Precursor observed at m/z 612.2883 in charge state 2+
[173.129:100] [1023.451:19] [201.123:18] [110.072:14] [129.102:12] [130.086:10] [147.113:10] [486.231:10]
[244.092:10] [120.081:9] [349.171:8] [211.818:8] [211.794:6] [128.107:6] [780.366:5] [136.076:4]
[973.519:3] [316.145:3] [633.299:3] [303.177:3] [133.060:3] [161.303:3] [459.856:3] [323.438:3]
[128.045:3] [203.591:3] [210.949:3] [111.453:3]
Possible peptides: {"SIDQFFHSDK": 0.99}
Molecular formula: C55H78N14O18
Backbone bonds with an ion: 6 of 9
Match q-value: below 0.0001
From protein: Uncharacterized ATPase YjoB (yjoB, O34703)
Residues: 200-209
Neutral mass: 1222.562 Da
Residues the ladder does not order: S1-I2, D3-Q4, S8-D9
Identified fragments: 110.072 imm H, 120.081 imm F, 129.102 y1-H2O+, 130.086 y1-NH3+, 147.113 y1+, 173.129 a2+, 201.123 b2+, 244.092 internal DQ, 349.171 y3+, 486.231 y4+, 633.299 y5+, 780.366 y6+, 1023.451 y8+

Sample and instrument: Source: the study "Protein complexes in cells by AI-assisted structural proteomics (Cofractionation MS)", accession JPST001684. The biological material was derived from Bacillus subtilis subsp. subtilis str. 168. Sample conditions: strain: 168. Proteins were proteolysed with trypsin. Acquired on Q Exactive.